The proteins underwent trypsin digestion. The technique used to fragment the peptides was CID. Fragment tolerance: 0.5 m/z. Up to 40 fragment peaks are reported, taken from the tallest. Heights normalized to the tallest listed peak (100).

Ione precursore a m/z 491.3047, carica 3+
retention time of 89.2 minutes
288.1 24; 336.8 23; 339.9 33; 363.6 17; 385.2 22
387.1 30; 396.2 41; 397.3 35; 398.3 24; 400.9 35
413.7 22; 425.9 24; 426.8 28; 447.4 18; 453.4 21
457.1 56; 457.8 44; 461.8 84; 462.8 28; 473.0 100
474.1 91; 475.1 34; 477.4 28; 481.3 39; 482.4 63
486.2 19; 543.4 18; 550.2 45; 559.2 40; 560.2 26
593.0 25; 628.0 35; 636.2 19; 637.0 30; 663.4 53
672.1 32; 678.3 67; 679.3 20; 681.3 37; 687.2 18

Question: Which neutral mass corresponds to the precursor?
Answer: Subtract 1.00728 from the m/z and multiply the result by 3: 1470.892 Da.

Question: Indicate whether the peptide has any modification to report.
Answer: No.

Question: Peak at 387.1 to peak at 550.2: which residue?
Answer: Peak-to-peak difference 163.1; matches tyrosine (Y), residue mass 163.1.

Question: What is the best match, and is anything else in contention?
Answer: VNLLAGLIGAYVIR
Confidence in the match: confident, 99%

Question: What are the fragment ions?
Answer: 288.1 is y2 | 387.1 is y3 | 550.2 is y4 | 678.3 is y6 | 396.2 is y7 2+ | 481.3 is y9 2+ | 687.2 is y13 2+ | 681.3 is b7 | 461.8 is b10 2+ | 543.4 is b11 2+ | 593.0 is b12 2+ | 679.3 is y6 M+1

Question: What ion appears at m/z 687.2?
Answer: The annotation at m/z 687.2 is y13 2+, which stands for the last 13 residues (NLLAGLIGAYVIR), charge 2+.

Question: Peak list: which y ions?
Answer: y2, y3, y4, y6, y7, y9 and y13.

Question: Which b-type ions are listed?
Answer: b7, b10, b11 and b12.